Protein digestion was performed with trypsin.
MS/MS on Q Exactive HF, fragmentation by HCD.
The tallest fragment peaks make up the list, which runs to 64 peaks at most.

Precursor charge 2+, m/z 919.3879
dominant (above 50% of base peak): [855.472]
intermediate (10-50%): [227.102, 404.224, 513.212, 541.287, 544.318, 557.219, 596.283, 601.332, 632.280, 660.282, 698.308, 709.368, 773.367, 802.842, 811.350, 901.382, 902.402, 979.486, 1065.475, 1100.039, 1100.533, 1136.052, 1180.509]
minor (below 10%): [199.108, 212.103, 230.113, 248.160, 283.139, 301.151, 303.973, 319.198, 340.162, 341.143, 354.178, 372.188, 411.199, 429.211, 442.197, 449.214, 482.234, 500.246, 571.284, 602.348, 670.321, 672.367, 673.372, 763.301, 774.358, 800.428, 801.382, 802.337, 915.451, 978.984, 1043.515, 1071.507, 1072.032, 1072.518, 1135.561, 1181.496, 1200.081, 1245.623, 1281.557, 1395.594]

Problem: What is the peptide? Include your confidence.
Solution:
- TDPENTDYTMEHGATR - 99%

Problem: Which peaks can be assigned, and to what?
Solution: 212.103 [int. GAT-H2O] | 230.113 [int. GAT] | 341.143 [int. PEN] | 404.224 [y4] | 541.287 [y5] | 557.219 [b5] | 632.280 [y11-H2O 2+] | 670.321 [y6] | 698.308 [y12 2+] | 801.382 [y7] | 802.337 [y14-H2O 2+] | 802.842 [y14-NH3 2+] | 811.350 [y14 2+] | 902.402 [y8] | 1065.475 [y9] | 1180.509 [y10] | 1281.557 [y11] | 1395.594 [y12]

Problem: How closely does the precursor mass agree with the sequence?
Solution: We calculate m/z 919.3865, so the error is +1.5 ppm.